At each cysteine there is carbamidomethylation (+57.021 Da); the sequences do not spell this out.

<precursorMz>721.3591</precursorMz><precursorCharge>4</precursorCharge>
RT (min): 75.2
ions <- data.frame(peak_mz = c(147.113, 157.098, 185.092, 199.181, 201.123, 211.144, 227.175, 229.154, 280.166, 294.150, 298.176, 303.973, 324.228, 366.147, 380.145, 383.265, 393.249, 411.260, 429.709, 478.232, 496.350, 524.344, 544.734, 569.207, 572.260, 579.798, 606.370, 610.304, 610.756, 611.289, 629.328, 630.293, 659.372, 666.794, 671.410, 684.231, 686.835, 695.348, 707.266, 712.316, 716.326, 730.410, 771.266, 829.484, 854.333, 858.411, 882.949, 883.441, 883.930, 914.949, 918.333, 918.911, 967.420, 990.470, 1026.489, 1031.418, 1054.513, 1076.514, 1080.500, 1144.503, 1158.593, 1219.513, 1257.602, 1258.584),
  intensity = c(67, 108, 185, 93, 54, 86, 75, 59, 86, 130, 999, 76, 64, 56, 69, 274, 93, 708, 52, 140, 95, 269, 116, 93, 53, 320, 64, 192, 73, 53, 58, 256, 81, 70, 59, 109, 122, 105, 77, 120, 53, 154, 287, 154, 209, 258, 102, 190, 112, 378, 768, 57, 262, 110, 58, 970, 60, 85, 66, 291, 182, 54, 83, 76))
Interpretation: NSASHVVYPVPGNLEEEEWVRPVM(+15.99)K [strong]
Modifications: oxidation on M24 | Mass error: +0.1 ppm | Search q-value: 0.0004 | Source protein: SWI/SNF related, matrix associated, actin dependent regulator of chromatin subfamily c member 2 (SMARCC2, F1N4N6) | Location: 172-196 | Neutral mass: 2881.407 Da
Fragment ions: y1 = 147.113; y2 = 294.150; b8^2 = 429.709; b9^2 = 478.232; y15^3 = 610.304; b7 = 695.348; b8 = 858.411; y15-CH4SO^2 = 882.949; y15^2 = 914.949
Another precursor seems to contribute: SPLIIFSDCDM(+15.99)K (2+, m/z 721.34): b2 = 185.092; b3 = 298.176; b4 = 411.260; b5 = 524.344; y4 = 569.207; b6 = 671.410; y5 = 684.231; y6 = 771.266; y7 = 918.333; y8 = 1031.418; y9 = 1144.503

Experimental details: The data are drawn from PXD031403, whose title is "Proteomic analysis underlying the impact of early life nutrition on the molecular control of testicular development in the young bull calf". Species sampled: Bos taurus. Conditions of this sample: material: testes parenchyma. enzyme=trypsin. Instrument = Q Exactive; fragmentation = HCD.